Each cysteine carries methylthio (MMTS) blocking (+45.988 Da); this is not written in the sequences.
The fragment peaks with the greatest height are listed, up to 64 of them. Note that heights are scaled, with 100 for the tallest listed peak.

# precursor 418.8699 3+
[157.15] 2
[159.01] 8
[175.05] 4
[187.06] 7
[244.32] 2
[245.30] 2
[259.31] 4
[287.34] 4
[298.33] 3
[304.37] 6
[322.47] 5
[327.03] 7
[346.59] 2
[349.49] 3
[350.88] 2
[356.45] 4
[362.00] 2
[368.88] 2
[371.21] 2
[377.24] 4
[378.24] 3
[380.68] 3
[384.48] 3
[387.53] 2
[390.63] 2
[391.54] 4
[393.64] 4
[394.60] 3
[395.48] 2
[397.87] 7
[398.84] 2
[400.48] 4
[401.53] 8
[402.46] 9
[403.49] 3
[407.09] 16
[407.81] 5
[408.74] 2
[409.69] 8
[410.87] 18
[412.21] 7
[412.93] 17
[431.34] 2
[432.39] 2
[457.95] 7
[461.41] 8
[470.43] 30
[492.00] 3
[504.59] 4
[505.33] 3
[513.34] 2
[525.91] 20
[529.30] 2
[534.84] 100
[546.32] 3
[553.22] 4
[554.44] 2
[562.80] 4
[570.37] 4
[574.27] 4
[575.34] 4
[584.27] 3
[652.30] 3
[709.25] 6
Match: DAEDLHAAGVEK
Conf.: 0.99
Modifications: none | Formula: C52H83N15O21 | Calculated mass: 1253.5888 Da | Share of listed intensity explained: 38% | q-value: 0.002 | From protein: Annexin (BEMITA_LOCUS1139, A0A9P0FZL3) | Organism: Bemisia tabaci | Neutral mass: 1253.588 Da
Fragment annotation: 187.06 -> b2 | 470.43 -> y9++ | 525.91 -> y10-H2O++ | 534.84 -> y10++ | 574.27 -> y6

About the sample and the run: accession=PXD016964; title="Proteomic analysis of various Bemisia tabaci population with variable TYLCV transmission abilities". Derived from Bemisia tabaci. The sample: material: whole adult insects; medium: cotton seedlings. Cleaved with trypsin. Run on LTQ Orbitrap Velos. Expect fragment mass errors of up to 0.5 m/z.